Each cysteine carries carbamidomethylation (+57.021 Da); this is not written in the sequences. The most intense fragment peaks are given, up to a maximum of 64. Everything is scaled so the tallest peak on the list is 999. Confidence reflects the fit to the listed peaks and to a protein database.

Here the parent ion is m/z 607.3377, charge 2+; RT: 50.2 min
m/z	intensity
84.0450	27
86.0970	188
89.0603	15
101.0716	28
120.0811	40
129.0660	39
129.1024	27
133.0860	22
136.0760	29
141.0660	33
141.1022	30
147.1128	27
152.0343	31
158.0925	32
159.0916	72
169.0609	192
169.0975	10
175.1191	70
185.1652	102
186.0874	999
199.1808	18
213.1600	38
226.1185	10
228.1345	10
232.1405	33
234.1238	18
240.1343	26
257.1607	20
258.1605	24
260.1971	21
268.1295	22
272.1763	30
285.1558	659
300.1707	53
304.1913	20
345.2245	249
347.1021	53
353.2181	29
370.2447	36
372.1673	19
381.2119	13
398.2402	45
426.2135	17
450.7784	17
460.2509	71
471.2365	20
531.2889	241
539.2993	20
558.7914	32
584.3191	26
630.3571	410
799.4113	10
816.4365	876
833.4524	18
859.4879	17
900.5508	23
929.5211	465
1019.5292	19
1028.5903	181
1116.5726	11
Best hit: GQVIWVADLGR [99%]
Mods: none
Molecular formula: C55H88N16O15
Share of listed intensity explained: 88%
Cleavages seen: 9 of 10
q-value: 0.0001
From protein: Slr1043 protein (slr1043, P73007)
Marked peaks: y1 (175.1191), y2 (232.1405), y3 (345.2245), y4 (460.2509), y5 (531.2889), y6 (630.3571), y7 (816.4365), y8 (929.5211), y9 (1028.5903), b2 (186.0874), b3 (285.1558), b4 (398.2402), b5 (584.3191), y7-NH3 (799.4113), b2-NH3 (169.0609), b3-NH3 (268.1295), b4-NH3 (381.2119), a2 (158.0925), a3 (257.1607), a4 (370.2447), VI-CO internal (185.1652), VI internal (213.1600), QV internal (228.1345), IW-CO internal (272.1763), IW internal (300.1707), imm Q-NH3 (84.0450), imm L/I (86.0970), imm Q (101.0716), imm W (159.0916)

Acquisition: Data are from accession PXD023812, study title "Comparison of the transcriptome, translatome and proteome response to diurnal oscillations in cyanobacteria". Organism: Synechocystis sp. PCC 6803 substr. GT-I. Sample conditions: strain: PCC 6803 substrain GT-I; material: cells; medium: BG-11; setting: turbidostat photobioreactor, artificial day-night light regime, 7% CO2. Protease for the digest: trypsin. Acquisition: HCD on Q Exactive HF.